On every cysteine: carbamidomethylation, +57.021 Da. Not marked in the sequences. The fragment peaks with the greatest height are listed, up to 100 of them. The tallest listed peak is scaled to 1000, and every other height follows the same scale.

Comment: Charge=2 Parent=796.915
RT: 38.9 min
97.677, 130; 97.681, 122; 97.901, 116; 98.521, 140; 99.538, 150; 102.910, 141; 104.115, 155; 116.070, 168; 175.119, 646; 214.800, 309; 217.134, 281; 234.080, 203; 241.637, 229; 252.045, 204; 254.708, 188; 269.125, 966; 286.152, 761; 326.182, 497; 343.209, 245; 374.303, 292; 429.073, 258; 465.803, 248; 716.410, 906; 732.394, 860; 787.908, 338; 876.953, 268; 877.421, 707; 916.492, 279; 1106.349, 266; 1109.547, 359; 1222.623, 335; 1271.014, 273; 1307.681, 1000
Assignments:
y1 175.12
y3 343.21
y6 716.41
y8 916.49
y11 1307.68
y12(2+) 732.39
b2 286.15
b7 877.42
y3-NH3 326.18
b2-NH3 269.13
prec-H2O(2+) 787.91
Rank 1: ERPFFAEPYIPAR
Est. probability: 99%
Elemental formula: C76H109N19O19
Monoisotopic mass: 1591.8147 Da

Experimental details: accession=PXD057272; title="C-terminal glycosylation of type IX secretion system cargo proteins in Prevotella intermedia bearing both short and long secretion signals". The sample material stems from Prevotella intermedia ATCC 25611 = DSM 20706. Recorded for this sample: strain: ATCC 25611; medium: brain-heart infusion and tryptic soy broth with hemin, vitamin K and cysteine; time: 24 h growth. Protein cleavage by trypsin. The experiment used Orbitrap Fusion Lumos as its mass spectrometer.